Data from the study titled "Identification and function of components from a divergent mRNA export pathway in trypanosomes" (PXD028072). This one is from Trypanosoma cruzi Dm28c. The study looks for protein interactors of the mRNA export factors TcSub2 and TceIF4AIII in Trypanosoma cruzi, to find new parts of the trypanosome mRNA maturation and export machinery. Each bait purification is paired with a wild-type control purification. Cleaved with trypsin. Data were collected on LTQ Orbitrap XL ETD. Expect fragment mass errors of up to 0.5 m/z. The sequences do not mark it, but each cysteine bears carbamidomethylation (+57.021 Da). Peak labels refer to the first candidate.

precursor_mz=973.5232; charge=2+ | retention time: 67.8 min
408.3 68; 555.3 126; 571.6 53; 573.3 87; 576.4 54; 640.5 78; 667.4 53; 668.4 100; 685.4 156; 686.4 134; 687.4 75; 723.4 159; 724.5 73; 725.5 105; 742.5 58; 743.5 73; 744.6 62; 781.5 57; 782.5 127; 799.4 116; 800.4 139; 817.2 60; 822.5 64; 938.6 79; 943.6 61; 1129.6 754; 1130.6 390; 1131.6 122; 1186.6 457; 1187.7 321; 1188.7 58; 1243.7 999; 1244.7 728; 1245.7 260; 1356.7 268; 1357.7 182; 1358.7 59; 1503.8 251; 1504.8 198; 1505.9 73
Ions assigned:
- 576.4: y(6)
- 723.4: y(7) +F
- 822.5: y(8) +V
- 1129.6: y(11) +PPL
- 1186.6: y(12) +G
- 1243.7: y(13) +G
- 1356.7: y(14) +L
- 1503.8: y(15) +F
- 573.3: b(6)-NH3
- 685.4: b(7)-H2O
- 742.5: b(8)-H2O
- 743.5: b(8)-NH3
- 799.4: b(9)-H2O
- 800.4: b(9)-NH3
- 724.5: y(7) isotope
- 1130.6: y(11) isotope
- 1187.7: y(12) isotope
- 1244.7: y(13) isotope
- 1357.7: y(14) isotope
- 1504.8: y(15) isotope
Putative IDs: {"GNGTIFLGGPPLVFAATGEK": "90%"}
Mods: none; Formula: C90H140N22O26; Backbone bonds with an ion: 8 of 19; Taxon: Trypanosoma cruzi; Precursor neutral mass: 1945.032 Da; Residues whose order the peaks leave open: G1-I5, P10-L12, A15-K20